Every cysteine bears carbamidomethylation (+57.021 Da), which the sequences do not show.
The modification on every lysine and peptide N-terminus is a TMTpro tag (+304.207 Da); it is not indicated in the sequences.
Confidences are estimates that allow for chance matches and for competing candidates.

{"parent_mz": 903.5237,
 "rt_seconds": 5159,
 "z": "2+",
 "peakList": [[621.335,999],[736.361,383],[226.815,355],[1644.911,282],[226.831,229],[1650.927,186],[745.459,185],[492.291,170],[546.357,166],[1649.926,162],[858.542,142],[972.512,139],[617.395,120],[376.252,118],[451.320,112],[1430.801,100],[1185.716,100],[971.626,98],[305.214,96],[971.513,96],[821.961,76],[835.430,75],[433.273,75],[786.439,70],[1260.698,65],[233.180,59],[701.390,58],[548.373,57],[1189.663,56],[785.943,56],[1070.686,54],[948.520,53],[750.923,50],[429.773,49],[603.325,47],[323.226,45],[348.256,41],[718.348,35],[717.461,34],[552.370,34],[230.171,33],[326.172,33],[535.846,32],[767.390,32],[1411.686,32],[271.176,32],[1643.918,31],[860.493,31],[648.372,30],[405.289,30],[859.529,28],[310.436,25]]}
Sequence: AGIAQILVN[Deamidated]EGFIR (99%)
Elemental formula: C76[13C]7H137N19[15N]2O23; Theoretical neutral mass: 1805.0372 Da; Precursor mass error: -2.4 ppm; Matched intensity: 57%; Neutral mass: 1805.033 Da
Fragment matches:
ion	m/z
y2-NH3	271.176
cleaved tag	305.214
a1	348.256
b1	376.252
b2	433.273
y4	492.291
b3	546.357
y5-H2O	603.325
b4	617.395
y5	621.335
a5	717.461
y6-H2O	718.348
y6	736.361
b5	745.459
y7	835.430
b6	858.542
y8	948.520
b7	971.626
b8	1070.686
b9	1185.716
y10	1189.663
y11	1260.698
y13	1430.801

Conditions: Peptides were produced with trypsin as the protease. For these measurements the instrument was Orbitrap Fusion Lumos.